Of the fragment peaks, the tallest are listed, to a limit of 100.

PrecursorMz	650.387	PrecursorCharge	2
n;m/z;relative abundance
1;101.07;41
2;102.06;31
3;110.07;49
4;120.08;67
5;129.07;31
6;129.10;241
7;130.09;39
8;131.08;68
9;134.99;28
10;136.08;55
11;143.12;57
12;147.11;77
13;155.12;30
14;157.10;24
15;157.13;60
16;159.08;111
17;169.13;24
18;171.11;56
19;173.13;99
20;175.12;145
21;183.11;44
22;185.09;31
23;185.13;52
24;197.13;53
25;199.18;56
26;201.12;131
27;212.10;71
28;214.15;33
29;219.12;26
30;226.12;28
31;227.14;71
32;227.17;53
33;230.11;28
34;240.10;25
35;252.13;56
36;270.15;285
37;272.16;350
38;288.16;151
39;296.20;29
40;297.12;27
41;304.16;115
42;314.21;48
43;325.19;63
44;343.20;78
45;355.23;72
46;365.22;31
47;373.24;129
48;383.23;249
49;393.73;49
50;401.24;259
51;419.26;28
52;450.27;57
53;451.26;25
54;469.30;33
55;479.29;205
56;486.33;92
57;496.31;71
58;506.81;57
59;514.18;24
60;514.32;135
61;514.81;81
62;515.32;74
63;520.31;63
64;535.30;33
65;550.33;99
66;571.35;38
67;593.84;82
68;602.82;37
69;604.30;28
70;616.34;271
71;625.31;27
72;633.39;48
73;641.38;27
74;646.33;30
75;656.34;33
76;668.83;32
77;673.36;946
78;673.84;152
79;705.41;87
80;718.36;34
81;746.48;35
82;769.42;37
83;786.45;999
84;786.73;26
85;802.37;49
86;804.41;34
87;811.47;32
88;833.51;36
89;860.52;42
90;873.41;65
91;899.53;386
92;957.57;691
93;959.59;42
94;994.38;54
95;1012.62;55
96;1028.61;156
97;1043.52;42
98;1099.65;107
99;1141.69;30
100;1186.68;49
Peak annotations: imm E (102.06), int. IG-28 (143.12), int. PS-28 (157.10), int. IG (171.11), a2 (173.13), y1 (175.12), b2-18 (183.11), int. PS (185.09), int. LI-28 (199.18), b2 (201.12), int. LI (227.17), b3-18 (270.15), b3 (288.16), int. SLI-18 (296.20), y2 (304.16), int. SLI (314.21), a4 (373.24), b4-18 (383.23), y7^2 (393.73), b4 (401.24), y8^2 (450.27), a5 (486.33), b5-18 (496.31), y9^2 (506.81), b5 (514.32), y10^2 (550.33), y11^2 (593.84), y5 (616.34), precursor-18^2 (641.38), y6-17 (656.34), y6 (673.36), y7-17 (769.42), y7 (786.45), y8 (899.53), y9 (1012.62), y10 (1099.65), y11 (1186.68)
Best hit: LSSLIIGPSKER
Match confidence: 0.99
Formula: C57H102N16O18; Calculated monoisotopic mass: 1298.7558 Da; Share of listed intensity explained: 56%; Bond coverage: 9 of 11; Protein match: La-related protein 4B (LARP4B, Q92615); Protein positions: 554-565; Species: Homo sapiens; Precursor neutral mass: 1298.759 Da; Order taken from the database: P8-K10

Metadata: The specimen is from Homo sapiens. Sample details: strain: HCC1937; material: cells; extract: HLA class I bound peptides (immunoprecipitation); method: Q Exactive. Fragmentation type: HCD.